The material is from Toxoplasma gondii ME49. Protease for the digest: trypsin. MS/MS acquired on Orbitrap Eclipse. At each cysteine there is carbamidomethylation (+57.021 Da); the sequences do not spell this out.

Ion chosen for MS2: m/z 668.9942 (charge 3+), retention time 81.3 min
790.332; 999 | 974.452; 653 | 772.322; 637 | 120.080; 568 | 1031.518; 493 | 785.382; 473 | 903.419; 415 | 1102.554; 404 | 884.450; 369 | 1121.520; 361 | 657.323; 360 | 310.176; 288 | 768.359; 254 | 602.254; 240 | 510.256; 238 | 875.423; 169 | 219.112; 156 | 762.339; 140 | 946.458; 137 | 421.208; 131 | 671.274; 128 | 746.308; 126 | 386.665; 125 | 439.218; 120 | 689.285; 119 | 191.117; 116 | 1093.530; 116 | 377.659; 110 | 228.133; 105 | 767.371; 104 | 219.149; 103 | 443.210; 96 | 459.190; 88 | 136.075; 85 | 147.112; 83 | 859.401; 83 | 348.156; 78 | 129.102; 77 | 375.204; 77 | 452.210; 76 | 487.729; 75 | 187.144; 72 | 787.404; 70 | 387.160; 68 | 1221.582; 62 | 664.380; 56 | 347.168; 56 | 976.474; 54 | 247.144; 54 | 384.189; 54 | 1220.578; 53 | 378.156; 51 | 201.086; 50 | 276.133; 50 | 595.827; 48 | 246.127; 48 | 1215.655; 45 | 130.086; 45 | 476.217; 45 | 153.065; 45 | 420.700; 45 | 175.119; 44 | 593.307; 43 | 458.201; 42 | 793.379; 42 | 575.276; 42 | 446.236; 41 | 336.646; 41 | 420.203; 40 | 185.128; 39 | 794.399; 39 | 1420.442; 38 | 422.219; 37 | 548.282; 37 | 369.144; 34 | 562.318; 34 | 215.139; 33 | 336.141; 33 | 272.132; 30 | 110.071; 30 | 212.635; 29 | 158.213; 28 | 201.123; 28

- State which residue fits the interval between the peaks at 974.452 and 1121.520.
  The peaks are 147.068 apart, matching phenylalanine (F) with residue mass 147.068.

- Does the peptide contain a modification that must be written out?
  No.

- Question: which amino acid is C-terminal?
  Lysine, i.e. K.

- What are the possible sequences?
  DRTNDSTIAFVQFAEYK
Est. probability: 99%
Competing matches: -

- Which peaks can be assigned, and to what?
  Imm-F = 120.080, y1-H2O = 129.102, y1-NH3 = 130.086, Imm-Y = 136.075, y1 = 147.112, int(IA) = 185.128, int(TI-CO) = 187.144, int(AF-CO) = 191.117, int(AE) = 201.086, int(TI) = 215.139, int(AF) = 219.112, int(FV-CO) = 219.149, int(VQ) = 228.133, int(FV) = 247.144, b2 = 272.132, int(QF) = 276.133, y2 = 310.176, b6-H2O++ = 336.141, int(QFA) = 347.168, int(FAE) = 348.156, int(FVQ) = 375.204, y6-H2O++ = 384.189, b7-H2O++ = 386.665, b7-NH3++ = 387.160, y3-H2O = 421.208, y3 = 439.218, b8-H2O++ = 443.210, int(AFVQ) = 446.236, b8++ = 452.210, int(QFAE) = 476.217, b9++ = 487.729, y4 = 510.256, b5 = 602.254, y5 = 657.323, b6-H2O = 671.274, b6 = 689.285, a7 = 762.339, y6-H2O = 767.371, y6-NH3 = 768.359, b7-H2O = 772.322, y6 = 785.382, b7 = 790.332, a8 = 875.423, y7 = 884.450, b8 = 903.419, a9 = 946.458, b9 = 974.452, y8 = 1031.518, a10 = 1093.530, y9 = 1102.554, b10 = 1121.520, b11 = 1220.578, b11 13C = 1221.582

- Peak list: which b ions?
  b2, b5, b6, b7, b8, b9, b10 and b11.

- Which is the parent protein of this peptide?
  Splicing factor SF2 (SF2, S8FCU4), residues 54 to 70.

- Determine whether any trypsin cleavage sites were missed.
  The enzyme failed to cut after R2, giving a count of 1.